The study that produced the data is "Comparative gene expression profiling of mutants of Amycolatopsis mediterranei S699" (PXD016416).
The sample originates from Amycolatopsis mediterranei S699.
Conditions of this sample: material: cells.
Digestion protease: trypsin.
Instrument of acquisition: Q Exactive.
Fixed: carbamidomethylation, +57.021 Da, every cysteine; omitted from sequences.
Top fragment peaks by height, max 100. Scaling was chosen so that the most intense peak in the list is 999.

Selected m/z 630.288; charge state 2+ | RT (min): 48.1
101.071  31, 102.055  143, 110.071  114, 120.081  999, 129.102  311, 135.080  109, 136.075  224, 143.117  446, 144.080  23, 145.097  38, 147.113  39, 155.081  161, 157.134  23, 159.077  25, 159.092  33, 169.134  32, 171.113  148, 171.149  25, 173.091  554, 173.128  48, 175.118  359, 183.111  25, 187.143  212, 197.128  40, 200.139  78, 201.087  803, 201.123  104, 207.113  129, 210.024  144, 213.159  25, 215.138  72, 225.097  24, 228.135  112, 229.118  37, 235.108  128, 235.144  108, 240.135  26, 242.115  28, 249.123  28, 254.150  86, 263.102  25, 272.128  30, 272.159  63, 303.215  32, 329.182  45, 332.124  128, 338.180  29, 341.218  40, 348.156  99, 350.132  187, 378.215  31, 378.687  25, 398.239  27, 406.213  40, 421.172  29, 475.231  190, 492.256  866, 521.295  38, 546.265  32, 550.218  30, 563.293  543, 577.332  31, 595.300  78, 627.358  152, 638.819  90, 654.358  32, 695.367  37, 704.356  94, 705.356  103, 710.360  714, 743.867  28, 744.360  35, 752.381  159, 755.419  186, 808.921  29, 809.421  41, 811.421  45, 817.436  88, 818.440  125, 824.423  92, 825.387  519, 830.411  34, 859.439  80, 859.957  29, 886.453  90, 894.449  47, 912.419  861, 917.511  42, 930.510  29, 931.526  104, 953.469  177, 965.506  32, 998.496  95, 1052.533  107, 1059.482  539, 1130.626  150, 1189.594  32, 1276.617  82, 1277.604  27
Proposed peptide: AEFSDFAPGYR
Conf.: 99%
Matched intensity: 60%; Backbone bonds with an ion: 8 of 10; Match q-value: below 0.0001; Neutral mass: 1258.561 Da
Peak assignments: 175.118 [y1+] | 338.180 [y2+] | 492.256 [y4+] | 563.293 [y5+] | 710.360 [y6+] | 825.387 [y7+] | 912.419 [y8+] | 1059.482 [y9+] | 201.087 [b2+] | 348.156 [b3+] | 550.218 [b5+] | 475.231 [y4-NH3+] | 546.265 [y5-NH3+] | 173.091 [a2+] | 155.081 [PG internal] | 207.113 [FS-CO internal] | 235.108 [FS internal] | 263.102 [DF internal] | 332.124 [FSD-H2O internal] | 350.132 [FSD internal] | 421.172 [SDFA internal] | 102.055 [imm. E] | 120.081 [imm. F] | 136.075 [imm. Y]
Probable co-eluting peptide: GITINISHVEYQTEKR [z=3] - 171.113 [b2+] | 272.159 [b3+] | 303.215 [y2+] | 824.423 [y6+] | 953.469 [y7+] | 1052.533 [y8+] | 1189.594 [y9+] | 1276.617 [y10+]